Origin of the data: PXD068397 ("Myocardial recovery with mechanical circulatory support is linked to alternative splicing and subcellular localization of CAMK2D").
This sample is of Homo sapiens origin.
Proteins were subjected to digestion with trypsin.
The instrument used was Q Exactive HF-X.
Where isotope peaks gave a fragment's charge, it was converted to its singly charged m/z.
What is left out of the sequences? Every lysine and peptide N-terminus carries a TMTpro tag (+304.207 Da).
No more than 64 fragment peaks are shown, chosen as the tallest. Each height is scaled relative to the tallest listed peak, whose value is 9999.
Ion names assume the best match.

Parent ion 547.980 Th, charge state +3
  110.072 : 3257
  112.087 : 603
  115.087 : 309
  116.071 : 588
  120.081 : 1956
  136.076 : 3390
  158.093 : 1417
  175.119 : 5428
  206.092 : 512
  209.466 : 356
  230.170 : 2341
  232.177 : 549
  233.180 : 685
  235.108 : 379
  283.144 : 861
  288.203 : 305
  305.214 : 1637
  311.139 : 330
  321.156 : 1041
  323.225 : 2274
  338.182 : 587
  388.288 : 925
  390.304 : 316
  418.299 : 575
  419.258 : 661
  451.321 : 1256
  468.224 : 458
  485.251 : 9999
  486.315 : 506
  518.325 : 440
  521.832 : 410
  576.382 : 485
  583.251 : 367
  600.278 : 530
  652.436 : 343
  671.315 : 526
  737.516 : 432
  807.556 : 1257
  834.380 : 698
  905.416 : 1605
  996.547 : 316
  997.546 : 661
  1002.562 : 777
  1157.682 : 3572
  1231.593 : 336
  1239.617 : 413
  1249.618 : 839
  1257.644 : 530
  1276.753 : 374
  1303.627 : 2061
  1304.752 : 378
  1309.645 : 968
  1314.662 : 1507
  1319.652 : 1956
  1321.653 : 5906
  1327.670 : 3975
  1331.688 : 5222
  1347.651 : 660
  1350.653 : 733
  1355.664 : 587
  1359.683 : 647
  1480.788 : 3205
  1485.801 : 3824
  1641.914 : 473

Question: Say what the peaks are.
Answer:
- 175.119: y1
- 338.182: y2
- 485.251: y3
- 600.278: y4
- 671.315: y5
- 834.380: y6
- 905.416: y7
- 737.516: b1
- 486.315: b3++
- 521.832: b4++
- 1157.682: b5
- 1304.752: b6
- 158.093: y1-NH3
- 321.156: y2-NH3
- 468.224: y3-NH3
- 583.251: y4-NH3
- 1276.753: a6
- 112.087: immonium R-NH3
- 120.081: immonium F
- 136.076: immonium Y
- 305.214: cleaved tag

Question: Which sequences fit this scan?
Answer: KAYADFYR - secure, 99%

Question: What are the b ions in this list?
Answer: b1, b3, b4, b5 and b6.

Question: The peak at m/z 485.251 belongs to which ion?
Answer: m/z 485.251 is assigned as y3, that is, the last 3 residues (FYR), charge 1+.

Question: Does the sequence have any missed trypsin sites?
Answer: 1: after K1.